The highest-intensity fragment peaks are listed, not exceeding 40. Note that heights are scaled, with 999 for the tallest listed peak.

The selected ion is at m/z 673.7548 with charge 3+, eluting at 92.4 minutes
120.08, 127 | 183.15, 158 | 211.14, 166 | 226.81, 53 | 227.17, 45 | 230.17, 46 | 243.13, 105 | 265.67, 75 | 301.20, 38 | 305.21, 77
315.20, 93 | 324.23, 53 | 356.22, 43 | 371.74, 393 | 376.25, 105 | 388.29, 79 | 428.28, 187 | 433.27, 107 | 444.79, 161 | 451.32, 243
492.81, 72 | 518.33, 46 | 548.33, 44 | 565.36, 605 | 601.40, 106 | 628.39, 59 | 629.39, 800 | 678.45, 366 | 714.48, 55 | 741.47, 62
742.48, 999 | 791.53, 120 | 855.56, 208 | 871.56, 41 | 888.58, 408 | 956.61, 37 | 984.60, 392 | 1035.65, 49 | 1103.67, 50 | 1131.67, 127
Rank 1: (tmtpro)-AGPVLLEFPLLNK(tmtpro) (prob. 0.99)
Mods: a TMTpro tag on the N-terminus and a TMTpro tag on K13
Elemental formula: C84[13C]14H161N17[15N]4O23
Monoisotopic mass: 2018.2425 Da
Backbone bonds with an ion: 11 of 12
Order taken from the database: P3-V4
Ion assignments: 120.08 (immonium F), 183.15 (internal PL-CO), 211.14 (internal PL), 227.17 (internal LL), 243.13 (internal LE), 305.21 (tag ion), 324.23 (internal PLL), 356.22 (internal LLE), 376.25 (b1+), 433.27 (b2+), 444.79 (y5++), 451.32 (y1+), 518.33 (y6++), 548.33 (y2-NH3+), 565.36 (y2+), 601.40 (a4+), 629.39 (b4+), 678.45 (y3+), 714.48 (a5+), 742.48 (b5+), 791.53 (y4+), 855.56 (b6+), 871.56 (y5-NH3+), 888.58 (y5+), 956.61 (a7+), 984.60 (b7+), 1035.65 (y6+), 1103.67 (a8+), 1131.67 (b8+)

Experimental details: The digest was prepared with trypsin. Mass spectrometer: Orbitrap Fusion Lumos.